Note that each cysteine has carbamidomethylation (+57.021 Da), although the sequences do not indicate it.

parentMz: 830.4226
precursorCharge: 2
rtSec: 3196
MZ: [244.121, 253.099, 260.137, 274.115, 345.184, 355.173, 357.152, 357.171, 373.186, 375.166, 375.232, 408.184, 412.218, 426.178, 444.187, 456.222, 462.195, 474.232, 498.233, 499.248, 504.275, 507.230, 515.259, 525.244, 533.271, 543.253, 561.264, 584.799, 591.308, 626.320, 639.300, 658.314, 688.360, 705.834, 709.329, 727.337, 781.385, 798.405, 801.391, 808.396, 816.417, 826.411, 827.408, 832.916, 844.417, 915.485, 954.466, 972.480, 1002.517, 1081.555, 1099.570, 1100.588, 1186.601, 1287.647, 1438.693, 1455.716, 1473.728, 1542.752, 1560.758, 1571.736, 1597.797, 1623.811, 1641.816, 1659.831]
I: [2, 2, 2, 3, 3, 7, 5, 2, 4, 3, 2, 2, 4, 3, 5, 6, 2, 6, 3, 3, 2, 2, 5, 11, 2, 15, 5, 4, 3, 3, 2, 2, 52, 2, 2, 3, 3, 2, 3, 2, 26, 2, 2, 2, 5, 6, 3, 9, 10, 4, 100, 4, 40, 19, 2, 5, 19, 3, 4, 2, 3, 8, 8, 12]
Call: VSWTSPSVQPSEISR [firm, 99%]
Modified residues: none | Monoisotopic mass: 1658.8264 Da | Mass error: +2.6 ppm | Explained intensity: 81% | Cleavages seen: 12 of 14 | Order not shown by the fragments: I13-R15
Peak identities: 274.115 int. SW, 355.173 b3-H2O, 357.152 int. SWT-H2O, 373.186 b3, 375.166 int. SWT, 375.232 y3, 412.218 int. PSVQ, 456.222 b4-H2O, 462.195 int. SWTS, 474.232 b4, 504.275 y4, 533.271 a5, 543.253 b5-H2O, 561.264 b5, 584.799 y11-H2O 2+, 591.308 y5, 658.314 b6, 688.360 y6, 727.337 b7-H2O, 798.405 y7-H2O, 816.417 y7, 826.411 b8-H2O, 844.417 b8, 915.485 y8, 954.466 b9-H2O, 972.480 b9, 1002.517 y9, 1081.555 y10-H2O, 1099.570 y10, 1186.601 y11, 1287.647 y12, 1455.716 y13-H2O, 1473.728 y13, 1542.752 y14-H2O, 1560.758 y14, 1659.831 precursor

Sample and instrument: Proteins were digested with trypsin. The data come from timsTOF Pro.